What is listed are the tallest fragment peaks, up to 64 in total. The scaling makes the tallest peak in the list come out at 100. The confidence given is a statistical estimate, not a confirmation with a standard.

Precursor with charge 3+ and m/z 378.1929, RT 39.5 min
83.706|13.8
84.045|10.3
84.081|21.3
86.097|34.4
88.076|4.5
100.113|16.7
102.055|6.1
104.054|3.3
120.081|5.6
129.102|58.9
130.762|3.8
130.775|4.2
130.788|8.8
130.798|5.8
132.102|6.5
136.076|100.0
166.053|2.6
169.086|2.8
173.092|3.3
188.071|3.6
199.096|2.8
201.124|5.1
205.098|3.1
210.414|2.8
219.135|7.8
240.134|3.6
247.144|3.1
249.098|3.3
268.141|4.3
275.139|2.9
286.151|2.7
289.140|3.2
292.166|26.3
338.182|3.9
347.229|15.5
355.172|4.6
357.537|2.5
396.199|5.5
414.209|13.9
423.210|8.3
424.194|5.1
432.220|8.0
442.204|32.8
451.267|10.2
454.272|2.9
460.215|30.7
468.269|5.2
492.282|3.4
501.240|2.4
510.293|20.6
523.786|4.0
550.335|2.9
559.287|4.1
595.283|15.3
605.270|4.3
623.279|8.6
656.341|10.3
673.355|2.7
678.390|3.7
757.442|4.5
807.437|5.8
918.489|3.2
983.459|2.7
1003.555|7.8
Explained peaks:
- y1+, 132.102
- y2+, 219.135
- y3+, 347.229
- y4+, 510.293
- y5+, 673.355
- b2+, 286.151
- b4+, 460.215
- b5+, 623.279
- b8++, 501.240
- y2-H2O+, 201.124
- y4-H2O+, 492.282
- b2-H2O+, 268.141
- b3-H2O+, 355.172
- b4-H2O+, 442.204
- b5-H2O+, 605.270
- b8-H2O+, 983.459
- a1+, 102.055
- a4+, 432.220
- a5+, 595.283
- internal-YK, 292.166
- imm. E-H2O, 84.045
- imm. K-NH3, 84.081
- imm. L/I, 86.097
- imm. Y, 136.076
Candidate peptides:
* ERSSYYKSL [99%]
Theoretical neutral mass: 1131.5560 Da
Precursor mass error: +0.7 ppm
Bond coverage: 6 of 8
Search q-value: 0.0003
From protein: Staphylococcal nuclease domain-containing protein 1 (SND1, Q7KZF4)
Observed mass: 1131.557 Da
Order taken from the database: E1-R2

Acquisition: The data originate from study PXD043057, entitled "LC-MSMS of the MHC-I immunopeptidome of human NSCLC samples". Sampled organism(s): Homo sapiens. Conditions of this sample: material: lung tumor tissue; clinical group: non-small cell lung carcinoma; extract: MHC class I immunoprecipitation (W6/32), eluted peptides. Enzyme field: none; sample not digested. The instrument used was orbitrap.